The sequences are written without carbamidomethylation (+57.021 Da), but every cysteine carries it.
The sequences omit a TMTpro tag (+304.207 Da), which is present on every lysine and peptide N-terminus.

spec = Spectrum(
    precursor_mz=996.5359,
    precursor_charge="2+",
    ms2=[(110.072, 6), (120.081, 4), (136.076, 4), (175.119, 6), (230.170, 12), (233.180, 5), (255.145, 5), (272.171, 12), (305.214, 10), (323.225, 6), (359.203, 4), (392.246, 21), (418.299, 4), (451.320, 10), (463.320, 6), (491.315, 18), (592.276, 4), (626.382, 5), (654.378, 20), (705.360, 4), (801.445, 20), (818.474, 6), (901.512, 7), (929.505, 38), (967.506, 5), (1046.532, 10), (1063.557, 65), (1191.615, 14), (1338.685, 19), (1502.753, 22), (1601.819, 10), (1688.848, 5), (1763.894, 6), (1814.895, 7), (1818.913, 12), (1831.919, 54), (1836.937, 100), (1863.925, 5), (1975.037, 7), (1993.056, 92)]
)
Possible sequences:
* SVYFQPPSFYISPR (99%)
Modifications: only the fixed ones
Molecular formula: C90[13C]7H139N19[15N]2O24
Calculated mass: 1991.0477 Da
Matched intensity: 47%
Backbone bonds with an ion: 8 of 13
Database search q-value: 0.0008
Source protein: Apoptosis-inducing factor 1, mitochondrial (AIFM1, A0A9F2WLA6)
Protein positions: 148-161
Protein's organism: Python bivittatus
Order not fixed by the main ion series: P6-I11
Labelled peaks:
ion	m/z
F immonium	120.081
Y immonium	136.076
y1	175.119
y2-NH3	255.145
y2	272.171
intact tag	305.214
y3	359.203
b1	392.246
a2	463.320
b2	491.315
internal PPSFY	592.276
a3	626.382
b3	654.378
internal PPSFYI	705.360
b4	801.445
a5	901.512
b5	929.505
y9-NH3	1046.532
y9	1063.557
y10	1191.615
y11	1338.685
b10-H2O	1502.753

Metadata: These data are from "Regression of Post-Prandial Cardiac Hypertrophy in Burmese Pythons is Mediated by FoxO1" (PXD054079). The sample was prepared from Python bivittatus. Sample conditions: material: heart ventricle tissue; mixed: pooled feeding timepoints (TMT multiplex). The proteins were cleaved with trypsin. Instrument of acquisition: Q Exactive HF-X. These are deconvoluted peaks, so an ion of higher charge, the precursor included, can appear at its 1+ m/z.